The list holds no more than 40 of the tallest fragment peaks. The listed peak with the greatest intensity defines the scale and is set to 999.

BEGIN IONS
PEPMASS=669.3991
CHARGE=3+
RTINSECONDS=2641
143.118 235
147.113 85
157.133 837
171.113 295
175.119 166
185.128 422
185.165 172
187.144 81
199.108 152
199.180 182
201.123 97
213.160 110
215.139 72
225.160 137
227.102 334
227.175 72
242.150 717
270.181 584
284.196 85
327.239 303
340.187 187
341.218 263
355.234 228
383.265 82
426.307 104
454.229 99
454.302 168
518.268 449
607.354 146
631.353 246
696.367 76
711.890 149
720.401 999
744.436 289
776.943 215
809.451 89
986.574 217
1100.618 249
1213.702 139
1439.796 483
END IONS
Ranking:
#1 AIGLVIPELNGK[Carbamidomethyl]LIGSAQR, 0.75
#2 something unlisted, 0.25
Fragment assignments: int. IG-CO at 143.118 | a2 at 157.133 | int. IG at 171.113 | y1 at 175.119 | b2 at 185.128 | int. LV-CO at 185.165 | int. PE-CO at 199.108 | int. LI-CO at 199.180 | int. LV at 213.160 | int. PE at 227.102 | int. LI at 227.175 | b3 at 242.150 | int. GLV at 270.181 | int. IGL at 284.196 | a4 at 327.239 | int. IPE at 340.187 | b4 at 355.234 | int. IGLV at 383.265 | a5 at 426.307 | int. PELN at 454.229 | b5 at 454.302 | y5 at 518.268 | y11++ at 607.354 | y6 at 631.353 | int. PELNGK[Carbamidomethyl] at 696.367 | y13-NH3++ at 711.890 | y13++ at 720.401 | y7 at 744.436 | y14++ at 776.943 | y9 at 986.574 | y10 at 1100.618 | y11 at 1213.702 | y13 at 1439.796

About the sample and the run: The sample material stems from Roseburia intestinalis L1-82. Recorded for this sample: strain: L1-82; genome: PRJNA30005; medium: YCFA with 0.5% glucose; time: mid-exponential phase. The digesting enzyme was trypsin. Note that the data were acquired on Q Exactive with HCD fragmentation.